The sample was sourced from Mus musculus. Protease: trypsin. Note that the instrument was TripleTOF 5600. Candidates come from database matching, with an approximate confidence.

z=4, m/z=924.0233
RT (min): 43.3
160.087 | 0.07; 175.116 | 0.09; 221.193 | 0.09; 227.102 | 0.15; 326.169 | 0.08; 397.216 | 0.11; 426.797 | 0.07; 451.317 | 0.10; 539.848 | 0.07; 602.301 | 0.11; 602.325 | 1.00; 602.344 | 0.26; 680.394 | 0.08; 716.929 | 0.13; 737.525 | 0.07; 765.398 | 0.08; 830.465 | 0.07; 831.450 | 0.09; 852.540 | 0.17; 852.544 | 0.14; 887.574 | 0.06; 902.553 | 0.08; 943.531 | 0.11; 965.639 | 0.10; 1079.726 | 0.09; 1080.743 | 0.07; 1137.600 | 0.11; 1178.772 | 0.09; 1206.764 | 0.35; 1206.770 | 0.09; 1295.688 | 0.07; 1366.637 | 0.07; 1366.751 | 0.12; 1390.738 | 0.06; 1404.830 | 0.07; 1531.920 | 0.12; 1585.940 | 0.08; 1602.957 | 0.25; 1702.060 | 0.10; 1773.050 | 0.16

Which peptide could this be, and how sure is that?
(itraq8)-K(itraq8)DLLQPEVAVALLEAQAGTGHIIDPATSAR 99%

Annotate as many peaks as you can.
y1 175.116, int PE 227.102, int PEV 326.169, b4++ 539.848, y6 602.325, b7++ 716.929, b1 737.525, b2 852.540, y9 943.531, b3 965.639, y11 1137.600, a5 1178.772, b5 1206.764, y13 1295.688, b8 1531.920, b9-NH3 1585.940, b9 1602.957, b10 1702.060, b11 1773.050

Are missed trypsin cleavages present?
1, on the C-terminal side of K1.

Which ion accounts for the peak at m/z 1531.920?
The ion b8 gives the peak at m/z 1531.920; it corresponds to the first 8 residues (KDLLQPEV), charge 1+.

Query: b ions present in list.
b1, b2, b3, b4, b5, b7, b8, b9, b10 and b11.

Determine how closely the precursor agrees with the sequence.
With a calculated m/z of 924.0253, the error comes to -2.2 ppm.